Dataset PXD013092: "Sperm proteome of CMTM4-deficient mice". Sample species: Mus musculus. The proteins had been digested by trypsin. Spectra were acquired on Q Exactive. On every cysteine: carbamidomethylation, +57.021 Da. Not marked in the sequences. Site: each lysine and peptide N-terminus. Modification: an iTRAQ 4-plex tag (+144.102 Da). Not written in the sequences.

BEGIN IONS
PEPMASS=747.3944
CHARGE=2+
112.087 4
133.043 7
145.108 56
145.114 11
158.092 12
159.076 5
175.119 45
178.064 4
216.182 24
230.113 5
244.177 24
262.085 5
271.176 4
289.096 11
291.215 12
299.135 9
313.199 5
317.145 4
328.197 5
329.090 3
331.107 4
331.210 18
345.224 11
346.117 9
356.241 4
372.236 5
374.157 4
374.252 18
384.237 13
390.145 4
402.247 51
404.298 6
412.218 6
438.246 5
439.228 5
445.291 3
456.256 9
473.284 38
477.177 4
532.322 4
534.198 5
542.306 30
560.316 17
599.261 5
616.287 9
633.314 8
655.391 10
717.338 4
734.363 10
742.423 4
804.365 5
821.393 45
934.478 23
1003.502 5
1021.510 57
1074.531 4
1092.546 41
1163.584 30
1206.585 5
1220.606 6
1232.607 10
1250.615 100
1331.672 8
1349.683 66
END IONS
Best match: VSAASISTCQGLR
Confidence in the match: very strong, 99%
PTMs: only the fixed ones; Molecular formula: C58[13C]3H108N19[15N]O21S; Matched intensity: 83%; Backbone bonds with an ion: 12 of 12; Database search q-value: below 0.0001; Protein's organism: Mus musculus; Precursor neutral mass: 1492.774 Da; Order taken from the database: none
Peak labels: Imm-R-NH3 (112.087); Imm-C(cam) (133.043); tag ion (145.108); y(1)-NH3+ (158.092); internal SA (159.076); y(1)+ (175.119); a(1)+ (216.182); internal SAA (230.113); b(1)+ (244.177); internal TC (262.085); y(2)-NH3+ (271.176); internal CQ (289.096); b(2)-H2O+ (313.199); internal SAAS (317.145); y(3)-NH3+ (328.197); b(2)+ (331.210); y(3)+ (345.224); internal CQG (346.117); a(3)+ (374.252); b(3)-H2O+ (384.237); internal TCQ (390.145); b(3)+ (402.247); a(4)+ (445.291); y(4)-NH3+ (456.256); b(4)+ (473.284); internal STCQ (477.177); a(5)+ (532.322); b(5)-H2O+ (542.306); b(5)+ (560.316); y(5)-NH3+ (616.287); y(5)+ (633.314); b(6)-H2O+ (655.391); y(6)-NH3+ (717.338); y(6)+ (734.363); b(7)-H2O+ (742.423); y(7)-NH3+ (804.365); y(7)+ (821.393); y(8)+ (934.478); b(9)-H2O+ (1003.502); b(9)+ (1021.510); y(10)-H2O+ (1074.531); y(10)+ (1092.546); y(11)+ (1163.584); b(11)+ (1206.585); y(12)-H2O+ (1232.607); y(12)+ (1250.615)